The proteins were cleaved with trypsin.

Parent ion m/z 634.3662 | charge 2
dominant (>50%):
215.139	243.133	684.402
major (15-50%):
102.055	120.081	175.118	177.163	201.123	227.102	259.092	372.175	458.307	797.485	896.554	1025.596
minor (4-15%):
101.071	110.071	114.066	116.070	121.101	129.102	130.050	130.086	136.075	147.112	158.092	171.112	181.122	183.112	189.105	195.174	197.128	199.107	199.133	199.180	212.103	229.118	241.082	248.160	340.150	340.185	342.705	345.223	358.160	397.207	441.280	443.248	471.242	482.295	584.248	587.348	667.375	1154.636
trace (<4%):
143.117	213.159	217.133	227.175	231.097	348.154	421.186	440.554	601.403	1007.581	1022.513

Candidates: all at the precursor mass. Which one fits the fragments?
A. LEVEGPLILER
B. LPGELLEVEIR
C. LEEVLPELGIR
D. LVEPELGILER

C: LEEVLPELGIR. Matched b and y ions by option: 6 for A, 3 for B, 13 for C and 4 for D.

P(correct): 99%
Explained peaks: y1 = 175.12 | y3 = 345.22 | y4 = 458.31 | y5 = 587.35 | y6 = 684.40 | y6²⁺ = 342.71 | y7 = 797.49 | y8 = 896.55 | y9 = 1025.60 | y10 = 1154.64 | b2 = 243.13 | b3 = 372.18 | b4 = 471.24 | y1-NH3 = 158.09 | y4-NH3 = 441.28 | y6-NH3 = 667.38 | y9-H2O = 1007.58 | a2 = 215.14 | a4 = 443.25 | int(LG-CO) = 143.12 | int(LG) = 171.11 | int(PE-CO) = 199.11 | int(EV-CO) = 201.12 | int(VL) = 213.16 | int(PE) = 227.10 | int(EV) = 229.12 | int(EE-CO) = 231.10 | int(EE-H2O) = 241.08 | int(EE) = 259.09 | int(EEV-H2O) = 340.15 | int(LPE) = 340.19 | int(EEV) = 358.16 | int(PELG) = 397.21 | imm. E = 102.06